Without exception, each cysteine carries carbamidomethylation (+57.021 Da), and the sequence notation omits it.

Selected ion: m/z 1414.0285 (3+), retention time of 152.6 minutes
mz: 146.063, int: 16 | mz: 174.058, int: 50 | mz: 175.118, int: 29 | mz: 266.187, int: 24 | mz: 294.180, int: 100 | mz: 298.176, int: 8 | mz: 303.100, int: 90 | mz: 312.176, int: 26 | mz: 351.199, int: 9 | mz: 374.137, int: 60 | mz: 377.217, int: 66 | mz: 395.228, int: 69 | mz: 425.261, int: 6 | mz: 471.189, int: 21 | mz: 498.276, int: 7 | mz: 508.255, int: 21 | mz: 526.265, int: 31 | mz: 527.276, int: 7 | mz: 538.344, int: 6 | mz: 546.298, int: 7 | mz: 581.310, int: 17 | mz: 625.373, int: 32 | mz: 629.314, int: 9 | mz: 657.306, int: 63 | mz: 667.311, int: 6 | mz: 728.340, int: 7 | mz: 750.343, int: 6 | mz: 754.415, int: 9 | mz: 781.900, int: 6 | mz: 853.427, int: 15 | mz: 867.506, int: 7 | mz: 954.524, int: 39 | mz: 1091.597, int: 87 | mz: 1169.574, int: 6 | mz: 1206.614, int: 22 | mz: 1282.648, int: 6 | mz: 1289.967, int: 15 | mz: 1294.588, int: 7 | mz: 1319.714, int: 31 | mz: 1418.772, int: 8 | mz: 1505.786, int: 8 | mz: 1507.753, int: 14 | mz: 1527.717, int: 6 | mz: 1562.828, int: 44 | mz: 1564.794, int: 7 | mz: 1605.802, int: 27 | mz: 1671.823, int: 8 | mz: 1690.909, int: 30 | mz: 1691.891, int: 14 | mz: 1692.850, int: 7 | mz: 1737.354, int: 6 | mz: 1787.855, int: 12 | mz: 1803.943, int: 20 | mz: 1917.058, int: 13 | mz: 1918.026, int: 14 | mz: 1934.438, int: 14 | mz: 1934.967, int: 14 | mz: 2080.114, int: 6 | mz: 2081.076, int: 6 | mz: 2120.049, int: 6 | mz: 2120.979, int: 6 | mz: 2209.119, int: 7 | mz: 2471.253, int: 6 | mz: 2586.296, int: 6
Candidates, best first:
1) [Acetyl]-MEAPPVTMMPVTGGTINMMEYLLQGSVLDHSLESLIHR | 99%
Modified residues: acetylation on the N-terminus | Elemental formula: C184H299N47O57S5 | Monoisotopic mass: 4239.0547 Da | Share of listed intensity explained: 74% | Bonds covered: 27 of 37 | From protein: Mediator of RNA polymerase II transcription subunit 18 (MED18, Q9BUE0) | Position in protein: 1-38 | Species: Homo sapiens | Precursor neutral mass: 4239.064 Da
Ion assignments: 294.180: internal PPV, 303.100: b2, 1091.597: y9, 395.228: internal PPVT, 657.306: internal PPVTMM, 374.137: b3, 174.058: b1, 1562.828: y14, 954.524: y8, 625.373: y5, 526.265: internal PPVTM, 1319.714: y11, 1690.909: y15, 175.118: y1, 1605.802: y29^2, 312.176: y2, 1206.614: y10, 471.189: b4, 1803.943: y16, 146.063: a1, 1507.753: y27^2, 1917.058: y17, 754.415: y6, 1418.772: y12, 1505.786: y13, 298.176: internal PVT, 867.506: y7, 2209.119: y19, 546.298: y9^2, 750.343: b7-H2O, 538.344: y4, 667.311: b6, 425.261: y3, 2080.114: y18, 2471.253: y21

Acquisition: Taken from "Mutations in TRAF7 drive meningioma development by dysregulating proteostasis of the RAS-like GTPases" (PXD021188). The sample material stems from Homo sapiens. Recorded for this sample: material: primary meningeal cells; extract: tryptic digest, total proteome. Cleavage enzyme: trypsin. What were the spectra measured on? Q Exactive HF.